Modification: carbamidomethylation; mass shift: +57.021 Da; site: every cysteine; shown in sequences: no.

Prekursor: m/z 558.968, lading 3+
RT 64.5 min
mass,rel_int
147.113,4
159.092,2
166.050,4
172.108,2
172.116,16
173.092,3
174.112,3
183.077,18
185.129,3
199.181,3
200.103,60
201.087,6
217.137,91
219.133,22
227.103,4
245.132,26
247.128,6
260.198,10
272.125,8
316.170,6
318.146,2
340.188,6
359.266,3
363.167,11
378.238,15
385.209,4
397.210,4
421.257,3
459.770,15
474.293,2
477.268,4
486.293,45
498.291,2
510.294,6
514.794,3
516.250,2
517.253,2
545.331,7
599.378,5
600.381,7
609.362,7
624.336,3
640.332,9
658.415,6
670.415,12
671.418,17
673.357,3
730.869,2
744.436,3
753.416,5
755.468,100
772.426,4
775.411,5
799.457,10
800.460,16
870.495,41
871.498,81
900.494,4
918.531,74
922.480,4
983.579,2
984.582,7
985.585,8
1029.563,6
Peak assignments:
- 147.113: y(1)
- 421.257: b(4)
- 477.268: y(5)
- 640.332: y(6)
- 753.416: y(7)
- 775.411: b(7)
- 922.480: b(8)
Candidate: LHGLPEQFLYGTATK
Chance of being right: 90%
Alternatives: none found
Molecular formula: C78H119N19O22
Calculated mass: 1673.8777 Da
Explained intensity: 4%
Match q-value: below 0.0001
Protein's organism: Cricetulus griseus
Further peaks fit a co-eluting peptide: MIAEAIPELK, charge 2, m/z 557.81; its peaks: b(2) 245.132, y(2) 260.198, b(3) 316.170, y(4) 486.293, b(5) 516.250, y(5) 599.378, y(6) 670.415, y(7) 799.457, y(8) 870.495, y(9) 983.579

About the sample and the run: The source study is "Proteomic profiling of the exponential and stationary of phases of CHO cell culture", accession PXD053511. organism=Cricetulus griseus. Sample conditions: strain: CHO-K1GS (non-antibody producing); material: cell pellet; medium: CD FortiCHO with 4 mM L-glutamine; treatment: cycloheximide before harvest; dose: 100 µg/ml for 5 min; time: 96 h (exponential phase). Enzyme used for proteolysis: trypsin. Instrument: Orbitrap Eclipse (fragmentation by HCD).